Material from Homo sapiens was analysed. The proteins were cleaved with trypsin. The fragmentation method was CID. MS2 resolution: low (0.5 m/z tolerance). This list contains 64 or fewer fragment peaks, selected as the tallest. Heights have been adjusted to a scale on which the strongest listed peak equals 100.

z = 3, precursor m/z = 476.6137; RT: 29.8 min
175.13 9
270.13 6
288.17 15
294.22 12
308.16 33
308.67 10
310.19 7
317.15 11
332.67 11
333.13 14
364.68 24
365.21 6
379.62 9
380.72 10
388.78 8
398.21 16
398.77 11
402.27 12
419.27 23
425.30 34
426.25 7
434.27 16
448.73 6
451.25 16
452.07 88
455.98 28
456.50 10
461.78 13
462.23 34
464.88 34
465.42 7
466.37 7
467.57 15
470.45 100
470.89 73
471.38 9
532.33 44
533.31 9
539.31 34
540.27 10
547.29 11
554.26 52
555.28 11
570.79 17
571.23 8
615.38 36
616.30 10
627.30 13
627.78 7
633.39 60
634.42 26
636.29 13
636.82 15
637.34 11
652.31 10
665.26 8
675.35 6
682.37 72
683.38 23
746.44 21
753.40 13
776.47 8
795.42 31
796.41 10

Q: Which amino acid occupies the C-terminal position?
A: Arginine [R].

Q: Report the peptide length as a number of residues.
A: A total of 9 residues.

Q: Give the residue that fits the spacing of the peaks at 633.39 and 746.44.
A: Spacing 113.05 -> leucine or isoleucine (L/I), residue mass 113.08.

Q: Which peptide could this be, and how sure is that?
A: (tmtpro)-NLTLQEHLR (0.99)

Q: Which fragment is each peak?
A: y1 175.13, y2 288.17, y3 425.30, y4 554.26, y5 682.37, y6 795.42, y6++ 398.21, y7++ 448.73, b1 419.27, b2 532.33, b3 633.39, b4 746.44, b7++ 570.79, b8++ 627.30, y2-H2O 270.13, b3-H2O 615.38, p-H2O+++ 470.89, y3 isotope 426.25, b2 isotope 533.31, y4 isotope 555.28, b3-H2O isotope 616.30, b3 isotope 634.42, y5 isotope 683.38, y6 isotope 796.41

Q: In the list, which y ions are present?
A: y1, y2, y3, y4, y5, y6 and y7.